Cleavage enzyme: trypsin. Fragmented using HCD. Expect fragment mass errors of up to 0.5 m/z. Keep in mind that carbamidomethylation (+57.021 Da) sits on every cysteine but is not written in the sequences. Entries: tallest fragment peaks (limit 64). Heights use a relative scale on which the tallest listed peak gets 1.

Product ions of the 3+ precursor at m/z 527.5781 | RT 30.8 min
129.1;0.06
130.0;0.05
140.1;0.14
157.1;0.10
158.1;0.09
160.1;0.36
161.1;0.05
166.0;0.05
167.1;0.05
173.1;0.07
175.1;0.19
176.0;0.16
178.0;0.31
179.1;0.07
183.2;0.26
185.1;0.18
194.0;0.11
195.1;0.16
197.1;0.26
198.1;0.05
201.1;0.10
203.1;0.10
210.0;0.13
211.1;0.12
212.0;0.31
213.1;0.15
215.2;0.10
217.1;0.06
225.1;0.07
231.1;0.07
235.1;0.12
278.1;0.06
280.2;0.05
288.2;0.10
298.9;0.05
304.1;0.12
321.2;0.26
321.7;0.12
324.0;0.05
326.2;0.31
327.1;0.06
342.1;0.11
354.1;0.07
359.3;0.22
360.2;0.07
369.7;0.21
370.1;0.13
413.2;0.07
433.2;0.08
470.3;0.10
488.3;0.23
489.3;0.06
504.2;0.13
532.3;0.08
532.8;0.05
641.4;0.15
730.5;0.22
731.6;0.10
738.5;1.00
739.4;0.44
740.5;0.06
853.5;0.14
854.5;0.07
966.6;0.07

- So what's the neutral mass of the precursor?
  Result 1579.712 Da; calc: (m/z − 1.00728) × 3.

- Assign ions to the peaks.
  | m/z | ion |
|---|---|
| 157.1 | y1-H2O |
| 175.1 | y1 |
| 203.1 | a2 |
| 217.1 | y3^2 |
| 231.1 | b2 |
| 304.1 | y2 |
| 321.2 | y5^2 |
| 342.1 | b3-H2O |
| 433.2 | y3 |
| 504.2 | y4 |
| 532.3 | y9^2 |
| 641.4 | y5 |
| 738.5 | y6 |
| 739.4 | y6 M+1 |
| 853.5 | y7 |
| 854.5 | y7 M+1 |
| 966.6 | y8 |

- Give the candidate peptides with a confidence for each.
  ETEASPLDPHAEER 0.99

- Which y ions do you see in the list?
  y1, y2, y3, y4, y5, y6, y7, y8 and y9.